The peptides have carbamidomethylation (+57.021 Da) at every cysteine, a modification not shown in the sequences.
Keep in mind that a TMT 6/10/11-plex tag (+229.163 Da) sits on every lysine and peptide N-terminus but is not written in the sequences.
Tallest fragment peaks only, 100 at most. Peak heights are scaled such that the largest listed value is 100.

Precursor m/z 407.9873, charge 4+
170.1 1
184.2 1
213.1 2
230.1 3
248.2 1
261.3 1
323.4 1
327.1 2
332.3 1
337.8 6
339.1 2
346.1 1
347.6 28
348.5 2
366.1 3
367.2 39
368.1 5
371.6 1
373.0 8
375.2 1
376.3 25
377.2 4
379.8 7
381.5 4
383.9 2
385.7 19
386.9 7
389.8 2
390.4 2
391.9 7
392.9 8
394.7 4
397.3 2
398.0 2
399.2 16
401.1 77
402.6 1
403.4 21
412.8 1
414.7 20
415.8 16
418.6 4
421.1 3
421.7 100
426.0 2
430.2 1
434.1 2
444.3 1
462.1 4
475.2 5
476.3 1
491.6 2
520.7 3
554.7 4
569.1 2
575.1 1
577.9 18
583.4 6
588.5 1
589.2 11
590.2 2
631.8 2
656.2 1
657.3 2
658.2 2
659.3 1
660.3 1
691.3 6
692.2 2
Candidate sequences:
* HPGGLHPDNVK 99%
Molecular formula: C67[13C]8H119N19[15N]2O19; Precursor mass error: +0.0 ppm; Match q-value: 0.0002; Source protein: Cyclin-dependent kinase 14 (Cdk14, O35495); Residues: 224-234; Measured neutral mass: 1627.920 Da
Labelled peaks: 339.1 = a1; 347.6 = b8^3+; 367.2 = b1; 368.1 = b1 13C; 376.3 = y1; 377.2 = y1 13C; 385.7 = b9^3+; 401.1 = y5^2+; 403.4 = p-H2O^4+; 414.7 = b6^2+; 421.7 = y10^3+; 475.2 = y2; 476.3 = y2 13C; 520.7 = b8^2+; 554.7 = y8^2+; 577.9 = b9^2+; 583.4 = y9^2+; 589.2 = y3; 590.2 = y3 13C; 631.8 = y10^2+; 691.3 = b5; 692.2 = b5 13C

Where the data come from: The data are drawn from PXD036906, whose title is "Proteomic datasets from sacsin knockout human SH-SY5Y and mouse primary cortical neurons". Biological source: Mus musculus. The digest was prepared with trypsin. The peptide ions were fragmented by CID. Expect fragment mass errors of up to 0.5 m/z.